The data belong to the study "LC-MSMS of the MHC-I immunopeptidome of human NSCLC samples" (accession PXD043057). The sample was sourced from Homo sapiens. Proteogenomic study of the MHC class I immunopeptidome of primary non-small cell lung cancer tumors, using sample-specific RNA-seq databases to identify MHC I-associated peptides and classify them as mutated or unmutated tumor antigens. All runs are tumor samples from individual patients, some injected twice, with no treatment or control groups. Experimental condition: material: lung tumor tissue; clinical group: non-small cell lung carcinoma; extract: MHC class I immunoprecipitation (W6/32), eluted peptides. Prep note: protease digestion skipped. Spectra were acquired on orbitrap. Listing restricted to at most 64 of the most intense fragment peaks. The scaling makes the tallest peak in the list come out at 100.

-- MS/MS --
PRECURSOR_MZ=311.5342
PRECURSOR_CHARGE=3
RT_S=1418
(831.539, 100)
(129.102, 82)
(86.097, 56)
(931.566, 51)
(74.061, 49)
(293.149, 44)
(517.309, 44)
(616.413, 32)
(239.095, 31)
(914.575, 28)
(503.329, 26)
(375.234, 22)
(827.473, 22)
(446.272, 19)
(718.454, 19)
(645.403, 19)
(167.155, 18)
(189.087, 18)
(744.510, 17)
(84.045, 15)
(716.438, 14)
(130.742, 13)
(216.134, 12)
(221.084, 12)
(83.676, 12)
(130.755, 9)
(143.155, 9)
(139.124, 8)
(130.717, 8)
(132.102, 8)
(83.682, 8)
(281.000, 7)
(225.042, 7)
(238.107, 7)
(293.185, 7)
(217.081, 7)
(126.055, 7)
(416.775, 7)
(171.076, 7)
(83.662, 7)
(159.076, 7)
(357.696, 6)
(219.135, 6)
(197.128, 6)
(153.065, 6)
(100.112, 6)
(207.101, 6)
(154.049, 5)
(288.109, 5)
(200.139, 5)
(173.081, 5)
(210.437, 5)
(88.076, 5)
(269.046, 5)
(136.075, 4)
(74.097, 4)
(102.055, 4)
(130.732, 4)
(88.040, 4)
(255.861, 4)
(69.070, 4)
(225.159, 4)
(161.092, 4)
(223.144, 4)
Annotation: [(132.102, "y1"), (375.234, "y3"), (503.329, "y4"), (616.413, "y5"), (744.510, "y6"), (831.539, "y7"), (189.087, "b2"), (171.076, "b2-H2O"), (74.061, "a1"), (161.092, "a2"), (86.097, "Imm-L/I")]
Rank 1: TSKIKSRL - 99%
Molecular formula: C40H77N13O12; Calculated monoisotopic mass: 931.5815 Da; Explained intensity: 34%; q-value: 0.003; Protein match: Exportin-6 (XPO6, Q96QU8); Residues: 429-436; Order not fixed by the main ion series: S6-R7